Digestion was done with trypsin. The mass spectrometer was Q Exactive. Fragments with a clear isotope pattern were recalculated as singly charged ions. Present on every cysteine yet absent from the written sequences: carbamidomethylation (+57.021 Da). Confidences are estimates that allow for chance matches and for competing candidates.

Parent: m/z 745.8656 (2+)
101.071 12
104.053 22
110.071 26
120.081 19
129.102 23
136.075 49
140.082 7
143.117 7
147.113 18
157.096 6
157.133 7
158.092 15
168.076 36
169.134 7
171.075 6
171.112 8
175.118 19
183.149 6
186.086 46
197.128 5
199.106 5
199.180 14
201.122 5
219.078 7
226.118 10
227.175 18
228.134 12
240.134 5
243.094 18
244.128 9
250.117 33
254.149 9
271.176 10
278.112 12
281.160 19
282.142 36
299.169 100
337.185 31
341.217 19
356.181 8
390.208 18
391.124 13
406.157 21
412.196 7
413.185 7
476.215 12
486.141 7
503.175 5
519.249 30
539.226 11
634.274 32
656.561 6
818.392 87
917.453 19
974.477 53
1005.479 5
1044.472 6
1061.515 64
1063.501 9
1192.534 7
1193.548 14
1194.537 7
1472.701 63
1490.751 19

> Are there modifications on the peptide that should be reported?
No, nothing to report.

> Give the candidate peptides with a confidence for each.
QGLMSGVALDEQSR
P(correct): 0.99
Alternatives: none close

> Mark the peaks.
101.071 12 a1+
104.053 22 Imm-M
110.071 26 unassigned
120.081 19 unassigned
129.102 23 GV-CO internal
136.075 49 unassigned
140.082 7 unassigned
143.117 7 GL-CO internal
147.113 18 unassigned
157.096 6 GV internal
157.133 7 unassigned
158.092 15 a2+
168.076 36 b2-H2O+
169.134 7 unassigned
171.075 6 unassigned
171.112 8 GL internal
175.118 19 y1+
183.149 6 unassigned
186.086 46 b2+
197.128 5 unassigned
199.106 5 unassigned
199.180 14 unassigned
201.122 5 unassigned
219.078 7 MS internal
226.118 10 SGV-H2O internal
227.175 18 unassigned
228.134 12 GVA internal
240.134 5 unassigned
243.094 18 unassigned
244.128 9 SGV internal
250.117 33 unassigned
254.149 9 unassigned
271.176 10 a3+
278.112 12 unassigned
281.160 19 b3-H2O+
282.142 36 b3-NH3+
299.169 100 b3+
337.185 31 unassigned
341.217 19 GVAL internal
356.181 8 unassigned
390.208 18 y3+
391.124 13 unassigned
406.157 21 unassigned
412.196 7 b4-H2O+
413.185 7 b4-NH3+
476.215 12 unassigned
486.141 7 unassigned
503.175 5 unassigned
519.249 30 y4+
539.226 11 unassigned
634.274 32 y5+
656.561 6 unassigned
818.392 87 y7+
917.453 19 y8+
974.477 53 y9+
1005.479 5 unassigned
1044.472 6 y10-NH3+
1061.515 64 y10+
1063.501 9 unassigned
1192.534 7 unassigned
1193.548 14 unassigned
1194.537 7 unassigned
1472.701 63 unassigned
1490.751 19 unassigned

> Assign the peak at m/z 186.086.
The ion b2+ gives the peak at m/z 186.086; it corresponds to the first 2 residues (QG), charge 1+.

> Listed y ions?
y1, y3, y4, y5, y7, y8, y9 and y10.